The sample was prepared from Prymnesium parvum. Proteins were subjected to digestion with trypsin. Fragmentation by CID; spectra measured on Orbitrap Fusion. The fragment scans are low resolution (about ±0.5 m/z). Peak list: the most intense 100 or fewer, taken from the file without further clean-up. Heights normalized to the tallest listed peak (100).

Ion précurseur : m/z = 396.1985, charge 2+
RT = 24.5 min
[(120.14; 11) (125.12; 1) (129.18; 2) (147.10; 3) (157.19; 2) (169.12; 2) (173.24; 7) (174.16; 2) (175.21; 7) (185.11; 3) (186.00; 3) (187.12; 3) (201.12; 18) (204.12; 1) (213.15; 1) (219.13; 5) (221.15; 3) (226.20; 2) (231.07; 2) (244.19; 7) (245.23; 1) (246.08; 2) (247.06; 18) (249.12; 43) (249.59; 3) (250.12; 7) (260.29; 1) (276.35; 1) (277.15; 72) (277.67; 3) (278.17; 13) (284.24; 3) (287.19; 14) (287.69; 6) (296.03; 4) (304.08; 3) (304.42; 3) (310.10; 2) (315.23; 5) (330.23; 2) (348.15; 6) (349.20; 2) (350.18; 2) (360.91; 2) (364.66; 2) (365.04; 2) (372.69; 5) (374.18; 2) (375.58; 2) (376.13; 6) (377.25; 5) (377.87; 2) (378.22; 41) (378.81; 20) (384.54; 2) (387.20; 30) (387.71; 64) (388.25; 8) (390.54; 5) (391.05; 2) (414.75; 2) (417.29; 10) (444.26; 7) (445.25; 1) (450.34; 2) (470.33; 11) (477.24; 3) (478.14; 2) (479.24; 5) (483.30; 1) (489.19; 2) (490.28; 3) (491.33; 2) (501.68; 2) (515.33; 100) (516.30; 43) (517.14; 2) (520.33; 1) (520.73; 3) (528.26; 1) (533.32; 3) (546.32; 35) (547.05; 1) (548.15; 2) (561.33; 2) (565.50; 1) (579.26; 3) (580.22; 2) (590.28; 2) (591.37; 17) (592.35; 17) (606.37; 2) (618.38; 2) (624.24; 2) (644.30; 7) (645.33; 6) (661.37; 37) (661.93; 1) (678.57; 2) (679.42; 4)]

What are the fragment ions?
147.10 y1 +K, 244.19 y2 +P, 315.23 y3 +A, 444.26 y4 +E, 515.33 y5 +A, 644.30 y6 +E, 277.15 b2 +FE, 348.15 b3 +A, 477.24 b4 +E, 249.12 a2, 387.20 p-18^2, 445.25 y4 M+1, 516.30 y5 M+1

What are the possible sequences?
FEAEAPK, probability 99%

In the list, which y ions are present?
y1, y2, y3, y4, y5 and y6.

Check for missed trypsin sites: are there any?
None.